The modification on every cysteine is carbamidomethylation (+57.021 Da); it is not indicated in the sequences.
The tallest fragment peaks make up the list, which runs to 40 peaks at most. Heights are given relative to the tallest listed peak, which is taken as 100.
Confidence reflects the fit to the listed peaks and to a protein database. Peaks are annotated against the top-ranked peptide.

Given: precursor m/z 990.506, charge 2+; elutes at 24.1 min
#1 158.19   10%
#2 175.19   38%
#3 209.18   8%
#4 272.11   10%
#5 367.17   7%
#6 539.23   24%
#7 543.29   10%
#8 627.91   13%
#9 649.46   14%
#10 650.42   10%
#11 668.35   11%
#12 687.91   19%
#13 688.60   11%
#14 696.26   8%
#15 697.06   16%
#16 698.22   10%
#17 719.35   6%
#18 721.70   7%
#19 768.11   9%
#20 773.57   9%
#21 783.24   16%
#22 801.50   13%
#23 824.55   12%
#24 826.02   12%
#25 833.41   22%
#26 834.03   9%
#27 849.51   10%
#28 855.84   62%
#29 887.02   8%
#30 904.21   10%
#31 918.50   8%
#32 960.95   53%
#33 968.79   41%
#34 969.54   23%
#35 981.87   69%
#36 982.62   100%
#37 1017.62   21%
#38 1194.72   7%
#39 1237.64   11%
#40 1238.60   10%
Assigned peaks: 158.19 y1-NH3 | 175.19 y1 | 272.11 y2-NH3 | 539.23 y4 | 627.91 y10(2+) | 668.35 y5 | 696.26 y11(2+) | 721.70 b13(2+) | 773.57 y13-H2O(2+) | 783.24 b8 | 824.55 y6 | 833.41 y14(2+) | 918.50 a9 | 981.87 precursor-H2O(2+) | 1017.62 y8-NH3 | 1237.64 y10-NH3 | 1238.60 y10-NH3 iso1
Likeliest peptide: VSETTAHGYPIREHINR
ID confidence: very high
PTMs: none; Formula: C85H134N28O27; Calculated monoisotopic mass: 1978.9973 Da; Backbone bonds with an ion: 8 of 16; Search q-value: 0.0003; From protein: Type 1 encapsulin shell protein (MSMEG_5830, A0R4H0); Residues: 181-197; Protein's organism: Mycolicibacterium smegmatis; Precursor neutral mass: 1978.997 Da; Order taken from the database: V1-E3, T4-A6, Y9-I11, H14-N16

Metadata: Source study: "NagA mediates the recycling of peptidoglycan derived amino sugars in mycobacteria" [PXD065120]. Species of origin: Mycolicibacterium smegmatis. The sample: material: whole cells; medium: Middlebrook 7H9; time: mid-exponential phase (OD600 0.8); genotype: nagA deletion mutant. Digested with trypsin. Instrument: Orbitrap Fusion. Fragment masses are of low resolution, good to about 0.5 m/z.